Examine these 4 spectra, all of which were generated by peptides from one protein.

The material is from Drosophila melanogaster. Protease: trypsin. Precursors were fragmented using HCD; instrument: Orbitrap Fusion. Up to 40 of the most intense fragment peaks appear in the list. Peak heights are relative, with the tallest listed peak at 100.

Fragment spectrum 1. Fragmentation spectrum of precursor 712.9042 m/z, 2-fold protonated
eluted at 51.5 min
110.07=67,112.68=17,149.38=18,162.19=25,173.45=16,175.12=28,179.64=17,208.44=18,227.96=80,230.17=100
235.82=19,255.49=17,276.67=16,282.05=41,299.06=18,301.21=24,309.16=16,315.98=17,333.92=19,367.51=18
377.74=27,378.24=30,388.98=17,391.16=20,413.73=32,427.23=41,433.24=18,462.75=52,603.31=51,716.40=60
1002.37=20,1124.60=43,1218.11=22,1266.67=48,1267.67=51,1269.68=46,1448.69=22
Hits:
  [+229.1629]-AC[+57.0215]AAIHAVNLR	98%
Peak identities:
mz,ion
175.12,y1
1124.60,y10
301.21,b1
603.31,b4
716.40,b5
427.23,b6 2+
462.75,b7 2+
433.24,a2
110.07,imm H
230.17,whole tag

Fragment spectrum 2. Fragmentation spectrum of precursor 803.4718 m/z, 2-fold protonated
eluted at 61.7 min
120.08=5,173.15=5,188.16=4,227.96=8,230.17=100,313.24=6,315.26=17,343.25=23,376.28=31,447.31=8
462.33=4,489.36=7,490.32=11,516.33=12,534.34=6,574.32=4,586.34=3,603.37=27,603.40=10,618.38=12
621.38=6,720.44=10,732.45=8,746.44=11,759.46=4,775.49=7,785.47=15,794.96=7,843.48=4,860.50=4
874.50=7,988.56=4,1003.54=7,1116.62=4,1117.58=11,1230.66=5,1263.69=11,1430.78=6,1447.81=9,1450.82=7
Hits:
  [+229.1629]-IFQQQENLK[+229.1629]	99%
Peak identities:
mz,ion
376.28,y1
489.36,y2
603.40,y3
732.45,y4
860.50,y5
988.56,y6
1116.62,y7
1263.69,y8
343.25,b1
490.32,b2
618.38,b3
746.44,b4
874.50,b5
1003.54,b6
1117.58,b7
1230.66,b8
843.48,y5-NH3
315.26,a1
462.33,a2
794.96,parent-NH3 2+
120.08,imm F
230.17,whole tag

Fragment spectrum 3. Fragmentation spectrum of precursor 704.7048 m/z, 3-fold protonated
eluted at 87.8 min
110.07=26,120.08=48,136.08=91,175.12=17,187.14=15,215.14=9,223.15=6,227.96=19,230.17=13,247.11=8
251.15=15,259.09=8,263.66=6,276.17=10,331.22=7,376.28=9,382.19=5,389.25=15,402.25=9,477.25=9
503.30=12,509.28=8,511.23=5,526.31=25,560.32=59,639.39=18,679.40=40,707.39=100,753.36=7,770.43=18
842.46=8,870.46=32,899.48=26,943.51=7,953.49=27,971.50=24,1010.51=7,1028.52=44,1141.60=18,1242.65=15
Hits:
  [+229.1629]-TATGFYTIEEMIHITR	99%
Peak identities:
mz,ion
175.12,y1
276.17,y2
389.25,y3
526.31,y4
263.66,y4 2+
639.39,y5
770.43,y6
899.48,y7
1028.52,y8
1141.60,y9
1242.65,y10
331.22,b1
402.25,b2
503.30,b3
560.32,b4
707.39,b5
870.46,b6
971.50,b7
509.28,y4-NH3
1010.51,y8-H2O
953.49,b7-H2O
679.40,a5
842.46,a6
943.51,a7
187.14,internal TI-CO
215.14,internal TI
223.15,internal IH-CO
251.15,internal IH
259.09,internal EE
382.19,internal MIH
511.23,internal EMIH
110.07,imm H
120.08,imm F
136.08,imm Y
230.17,whole tag

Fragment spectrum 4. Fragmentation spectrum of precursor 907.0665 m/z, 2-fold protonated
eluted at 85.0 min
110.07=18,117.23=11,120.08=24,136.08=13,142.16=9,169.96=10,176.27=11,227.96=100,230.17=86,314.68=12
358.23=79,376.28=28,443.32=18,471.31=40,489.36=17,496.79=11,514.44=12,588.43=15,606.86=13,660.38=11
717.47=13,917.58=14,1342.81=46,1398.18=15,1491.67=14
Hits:
  [+229.1629]-QLPSLQSLEVLK[+229.1629]	99%
Peak identities:
mz,ion
376.28,y1
489.36,y2
588.43,y3
717.47,y4
917.58,y6
1342.81,y10
358.23,b1
471.31,b2
443.32,a2
230.17,whole tag

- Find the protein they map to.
  Protein flightless-1 (fliI, Q24020).

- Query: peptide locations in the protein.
  QLPSLQSLEVLK (189-200), ACAAIHAVNLR (557-567), TATGFYTIEEMIHITR (604-619), IFQQQENLK (1002-1010).

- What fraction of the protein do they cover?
  48 out of 1256 residues (4%).